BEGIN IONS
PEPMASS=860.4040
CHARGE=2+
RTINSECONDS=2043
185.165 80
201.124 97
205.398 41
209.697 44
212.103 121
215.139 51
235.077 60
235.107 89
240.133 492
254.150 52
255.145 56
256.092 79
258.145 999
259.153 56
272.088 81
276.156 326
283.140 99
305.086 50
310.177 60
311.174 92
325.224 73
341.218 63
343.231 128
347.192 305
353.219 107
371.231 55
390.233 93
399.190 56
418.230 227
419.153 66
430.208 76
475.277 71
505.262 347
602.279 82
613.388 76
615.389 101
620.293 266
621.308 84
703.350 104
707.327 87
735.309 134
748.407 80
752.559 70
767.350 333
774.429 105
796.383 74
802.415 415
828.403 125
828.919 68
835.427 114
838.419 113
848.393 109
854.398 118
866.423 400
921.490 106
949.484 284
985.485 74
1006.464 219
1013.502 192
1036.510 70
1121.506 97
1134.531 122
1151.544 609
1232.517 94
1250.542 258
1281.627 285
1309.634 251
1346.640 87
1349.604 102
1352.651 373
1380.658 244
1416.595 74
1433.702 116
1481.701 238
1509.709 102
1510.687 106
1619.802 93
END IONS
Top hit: RFGASTM[Oxidation]VFSDSAAEK (high, 99%)
Molecular formula: C73H114N20O26S
Calculated mass: 1718.7934 Da
Error: +0.0 ppm
Explained intensity: 42%
Backbone bonds with an ion: 8 of 15
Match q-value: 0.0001
Source protein: Rib72 protein-like protein (LMXM_36_6380, E9AU74)
Position in protein: 398-413
Measured neutral mass: 1718.793 Da
Interpreted peaks: 258.145 y2-18 | 1151.544 b11-64 | 866.423 b8 | 505.262 y5 | 767.350 b7 | 276.156 y2 | 347.192 y3 | 620.293 y6 | 1380.658 b14-64 | 418.230 y4 | 1013.502 b9 | 828.403 p-64(2+) | 854.398 y8 | 848.393 b8-18 | 703.350 b7-64 | 1509.709 b15-64 | 707.327 y7 | 602.279 y6-18

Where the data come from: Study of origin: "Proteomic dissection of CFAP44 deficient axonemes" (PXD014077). The sample is from Leishmania mexicana MHOM/GT/2001/U1103. Conditions of this sample: strain: MHOM/GT/2001/U1103 Cas9 T7; material: flagellar skeletons (axonemes) of promastigotes; genotype: parental (Cas9 T7); extract: detergent- and salt-insoluble flagellar skeleton fraction. Enzyme used for proteolysis: trypsin. Acquired on Q Exactive with HCD.